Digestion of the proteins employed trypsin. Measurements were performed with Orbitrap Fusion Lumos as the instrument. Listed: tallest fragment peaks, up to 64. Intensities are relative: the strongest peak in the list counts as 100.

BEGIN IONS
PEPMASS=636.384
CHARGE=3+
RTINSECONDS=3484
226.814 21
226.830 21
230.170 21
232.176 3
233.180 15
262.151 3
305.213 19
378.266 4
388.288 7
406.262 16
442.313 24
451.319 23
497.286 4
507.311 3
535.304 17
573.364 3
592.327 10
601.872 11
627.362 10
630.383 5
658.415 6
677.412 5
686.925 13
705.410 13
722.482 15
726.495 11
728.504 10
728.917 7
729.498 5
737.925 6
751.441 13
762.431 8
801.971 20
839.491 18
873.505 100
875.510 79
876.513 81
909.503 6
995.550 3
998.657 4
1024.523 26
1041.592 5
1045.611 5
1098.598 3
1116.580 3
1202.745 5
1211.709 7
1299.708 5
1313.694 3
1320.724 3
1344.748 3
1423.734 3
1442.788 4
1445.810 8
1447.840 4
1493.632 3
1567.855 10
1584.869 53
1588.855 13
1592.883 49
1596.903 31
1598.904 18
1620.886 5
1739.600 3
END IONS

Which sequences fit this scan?
[+304.2071]-TEGLGFDK[+304.2071]K[+304.2071] 99%

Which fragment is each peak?
305.213 [tag ion] | 378.266 [a1] | 406.262 [b1] | 442.313 [y2 2+] | 451.319 [y1] | 507.311 [a2] | 535.304 [b2] | 573.364 [y4 2+] | 592.327 [b3] | 601.872 [y5 2+] | 630.383 [parent-H2O 3+] | 658.415 [y6 2+] | 677.412 [a4] | 686.925 [y7 2+] | 705.410 [b4] | 728.917 [b8 2+] | 751.441 [y8 2+] | 762.431 [b5] | 909.503 [b6] | 998.657 [y3] | 1024.523 [b7] | 1202.745 [y5]

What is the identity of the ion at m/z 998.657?
The peak at m/z 998.657 comes from y3, that is, the last 3 residues (DKK), charge 1+.

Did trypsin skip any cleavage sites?
Uncut after K8; total 1.